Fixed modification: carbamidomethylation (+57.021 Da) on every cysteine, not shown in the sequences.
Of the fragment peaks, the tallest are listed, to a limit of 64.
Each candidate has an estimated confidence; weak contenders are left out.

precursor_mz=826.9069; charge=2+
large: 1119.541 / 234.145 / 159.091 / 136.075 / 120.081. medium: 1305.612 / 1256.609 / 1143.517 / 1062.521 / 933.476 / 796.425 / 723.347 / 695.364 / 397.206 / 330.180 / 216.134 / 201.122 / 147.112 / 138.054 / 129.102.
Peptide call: LSFWGEHTGQLYSK, secure
Theoretical neutral mass: 1651.7995 Da
Share of listed intensity explained: 96%
Cleavages seen: 11 of 13
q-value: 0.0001
Measured neutral mass: 1651.799 Da
Assignments: 147.112 (y1 +K) | 234.145 (y2 +S) | 397.206 (y3 +Y) | 695.364 (y6 +GQL) | 796.425 (y7 +T) | 933.476 (y8 +H) | 1062.521 (y9 +E) | 1119.541 (y10 +G) | 1305.612 (y11 +W) | 201.122 (b2 +LS) | 1143.517 (b10) | 1256.609 (b11 +L) | 129.102 (y1-H2O) | 216.134 (y2-H2O) | 330.180 (b3-H2O) | 120.081 (imm F) | 136.075 (imm Y) | 159.091 (imm W)

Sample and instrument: Proteolytic enzyme: trypsin. The peptides were measured on Q Exactive Plus.